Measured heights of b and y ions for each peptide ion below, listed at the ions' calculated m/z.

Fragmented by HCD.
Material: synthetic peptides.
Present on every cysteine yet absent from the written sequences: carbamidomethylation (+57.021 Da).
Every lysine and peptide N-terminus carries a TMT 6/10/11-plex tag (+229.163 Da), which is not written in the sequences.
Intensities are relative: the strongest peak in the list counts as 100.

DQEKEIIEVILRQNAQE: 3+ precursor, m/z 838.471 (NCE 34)
mz: 148.060, int: 6 y1
mz: 345.197, int: 69 b1
mz: 473.256, int: 7 b2
mz: 480.282, int: 8 b4²⁺
mz: 544.803, int: 100 b5²⁺
mz: 601.345, int: 79 b6²⁺
mz: 602.298, int: 8 b3
mz: 657.887, int: 44 b7²⁺
mz: 722.408, int: 90 b8²⁺
mz: 745.359, int: 11 y6
mz: 771.943, int: 80 b9²⁺
mz: 828.485, int: 34 b10²⁺
mz: 858.443, int: 13 y7
mz: 885.027, int: 15 b11²⁺
mz: 956.557, int: 9 y14²⁺
mz: 963.077, int: 8 b12²⁺
mz: 971.527, int: 21 y8
mz: 1070.595, int: 23 y9
mz: 1084.128, int: 7 b14²⁺
mz: 1085.107, int: 20 y16²⁺
mz: 1119.646, int: 13 b15²⁺
mz: 1199.638, int: 30 y10
mz: 1312.722, int: 24 y11
mz: 1425.806, int: 15 y12

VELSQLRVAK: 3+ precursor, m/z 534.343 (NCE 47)
mz: 329.239, int: 35 b1
mz: 376.276, int: 43 y1
mz: 447.313, int: 84 y2
mz: 458.281, int: 100 b2
mz: 472.316, int: 13 y6²⁺
mz: 528.324, int: 17 b7²⁺
mz: 546.381, int: 51 y3
mz: 571.365, int: 51 b3
mz: 572.374, int: 17 y8²⁺
mz: 636.896, int: 14 y9²⁺
mz: 658.397, int: 32 b4
mz: 786.456, int: 36 b5

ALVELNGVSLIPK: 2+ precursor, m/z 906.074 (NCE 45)
mz: 301.207, int: 98 b1
mz: 376.276, int: 29 y1
mz: 414.291, int: 100 b2
mz: 473.328, int: 94 y2
mz: 513.360, int: 58 b3
mz: 586.413, int: 5 y3
mz: 642.402, int: 86 b4
mz: 755.486, int: 23 b5
mz: 786.529, int: 1 y5
mz: 869.529, int: 15 b6
mz: 926.551, int: 21 b7
mz: 1025.619, int: 6 b8
mz: 1112.651, int: 5 b9